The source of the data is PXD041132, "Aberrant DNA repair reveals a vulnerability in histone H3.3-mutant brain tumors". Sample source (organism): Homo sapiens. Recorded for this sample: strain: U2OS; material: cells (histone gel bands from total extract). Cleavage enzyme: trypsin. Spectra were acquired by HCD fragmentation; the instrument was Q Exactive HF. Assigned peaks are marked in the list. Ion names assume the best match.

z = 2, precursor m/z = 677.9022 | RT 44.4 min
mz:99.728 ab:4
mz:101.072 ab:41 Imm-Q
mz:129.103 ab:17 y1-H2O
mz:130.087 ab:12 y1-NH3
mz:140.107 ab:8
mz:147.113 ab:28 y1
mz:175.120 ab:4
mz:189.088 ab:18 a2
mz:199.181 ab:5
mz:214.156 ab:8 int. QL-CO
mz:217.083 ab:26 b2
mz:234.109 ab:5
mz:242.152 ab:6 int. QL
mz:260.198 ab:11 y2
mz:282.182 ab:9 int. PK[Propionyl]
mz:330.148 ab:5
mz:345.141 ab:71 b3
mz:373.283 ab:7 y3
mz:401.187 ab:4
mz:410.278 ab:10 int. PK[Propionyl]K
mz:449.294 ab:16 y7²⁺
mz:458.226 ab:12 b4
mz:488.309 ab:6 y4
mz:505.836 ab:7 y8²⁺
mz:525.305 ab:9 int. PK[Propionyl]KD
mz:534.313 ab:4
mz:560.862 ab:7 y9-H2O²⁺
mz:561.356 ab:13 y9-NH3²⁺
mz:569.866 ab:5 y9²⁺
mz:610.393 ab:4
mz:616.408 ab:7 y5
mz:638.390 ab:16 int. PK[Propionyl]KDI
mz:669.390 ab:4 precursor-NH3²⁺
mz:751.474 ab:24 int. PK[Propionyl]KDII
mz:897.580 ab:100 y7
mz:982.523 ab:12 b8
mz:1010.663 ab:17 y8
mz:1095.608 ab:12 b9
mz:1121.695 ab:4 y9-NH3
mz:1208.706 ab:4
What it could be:
* SEQLPK[Propionyl]KDIIK (strong, 85%)
Modified residues: propionylation on K6
Calculated mass: 1353.7868 Da
Precursor mass error: +2.3 ppm
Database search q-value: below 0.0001
Measured neutral mass: 1353.790 Da
Order not shown by the fragments: S1-E2, P5-K6